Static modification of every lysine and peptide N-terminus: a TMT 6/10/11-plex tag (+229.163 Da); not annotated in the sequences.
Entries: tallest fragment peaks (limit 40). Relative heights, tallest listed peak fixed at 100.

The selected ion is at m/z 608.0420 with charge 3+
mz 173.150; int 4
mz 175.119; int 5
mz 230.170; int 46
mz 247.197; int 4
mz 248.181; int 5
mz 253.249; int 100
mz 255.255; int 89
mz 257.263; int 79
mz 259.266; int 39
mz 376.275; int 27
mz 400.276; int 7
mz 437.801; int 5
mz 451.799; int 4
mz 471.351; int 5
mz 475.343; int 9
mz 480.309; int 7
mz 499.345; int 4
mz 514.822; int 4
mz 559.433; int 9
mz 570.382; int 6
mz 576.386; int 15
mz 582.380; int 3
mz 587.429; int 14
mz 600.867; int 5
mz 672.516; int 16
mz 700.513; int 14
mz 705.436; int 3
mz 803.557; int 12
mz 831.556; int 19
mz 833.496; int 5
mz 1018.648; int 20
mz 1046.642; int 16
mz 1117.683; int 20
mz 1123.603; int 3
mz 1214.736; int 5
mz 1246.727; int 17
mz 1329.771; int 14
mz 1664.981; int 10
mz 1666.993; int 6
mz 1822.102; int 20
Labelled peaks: y1 = 376.275 | y2 = 475.343 | y4 = 705.436 | b1 = 587.429 | b2 = 700.513 | b3 = 831.556 | b4++ = 451.799 | b5++ = 480.309 | b6 = 1046.642 | b7 = 1117.683 | b8 = 1246.727 | b6-H2O++ = 514.822 | b9-H2O = 1329.771 | a1 = 559.433 | a2 = 672.516 | a3 = 803.557 | a6 = 1018.648 | parent = 1822.102 | intact tag = 230.170
Leading candidate: KLMAGSAETVK
Probability: 0.99
Modifications: only the fixed ones; Calculated mass: 1821.1002 Da; Error: +2.2 ppm; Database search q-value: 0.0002; Protein: Succinate-semialdehyde dehydrogenase (KIW84_010327, A0A9D4YJN2); Residues: 329-339; Organism: Pisum sativum

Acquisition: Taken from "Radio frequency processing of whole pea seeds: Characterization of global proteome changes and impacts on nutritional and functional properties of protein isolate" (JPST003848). The sample was obtained from Lathyrus oleraceus subsp. oleraceus. Conditions of this sample: material: seed protein isolate. Digestion protease: trypsin. Tandem mass spectra were obtained on Q Exactive.